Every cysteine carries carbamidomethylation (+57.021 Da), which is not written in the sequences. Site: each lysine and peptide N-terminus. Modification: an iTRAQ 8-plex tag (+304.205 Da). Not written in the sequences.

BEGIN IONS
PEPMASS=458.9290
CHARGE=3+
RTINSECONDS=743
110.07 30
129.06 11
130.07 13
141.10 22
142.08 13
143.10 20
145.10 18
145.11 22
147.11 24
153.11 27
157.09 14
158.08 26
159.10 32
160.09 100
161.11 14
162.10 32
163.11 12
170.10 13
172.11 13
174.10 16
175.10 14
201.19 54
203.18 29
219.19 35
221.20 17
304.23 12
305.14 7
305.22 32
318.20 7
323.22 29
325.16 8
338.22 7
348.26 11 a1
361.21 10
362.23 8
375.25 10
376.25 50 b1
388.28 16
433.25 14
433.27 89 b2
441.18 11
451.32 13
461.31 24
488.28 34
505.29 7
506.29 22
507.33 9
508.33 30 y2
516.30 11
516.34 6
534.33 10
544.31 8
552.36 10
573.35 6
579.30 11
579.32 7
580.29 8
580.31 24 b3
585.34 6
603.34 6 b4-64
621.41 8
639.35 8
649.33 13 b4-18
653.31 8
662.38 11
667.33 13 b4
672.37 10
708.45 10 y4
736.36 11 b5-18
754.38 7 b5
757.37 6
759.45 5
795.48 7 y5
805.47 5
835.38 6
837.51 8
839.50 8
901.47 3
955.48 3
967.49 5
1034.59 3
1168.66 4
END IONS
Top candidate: AGM[Oxidation]SSLKG, 99%
Error: -10.6 ppm; Explained intensity: 20%; Cleavages seen: 6 of 7; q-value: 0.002; Observed mass: 1373.765 Da

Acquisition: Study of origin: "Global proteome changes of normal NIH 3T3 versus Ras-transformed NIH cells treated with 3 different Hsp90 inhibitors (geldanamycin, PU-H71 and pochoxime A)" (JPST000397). Derived from Mus musculus. Sample details: material: cultured fibroblast cells; time: 24 h treatment; medium: DMEM with 10% fetal bovine serum; mixed in run: normal NIH-3T3 and Ras-transformed NIH-3T3 cells treated with vehicle (DMSO), geldanamycin, PU-H71 or pochoxime A. Enzyme used for proteolysis: trypsin. Note that the instrument was TripleTOF 5600.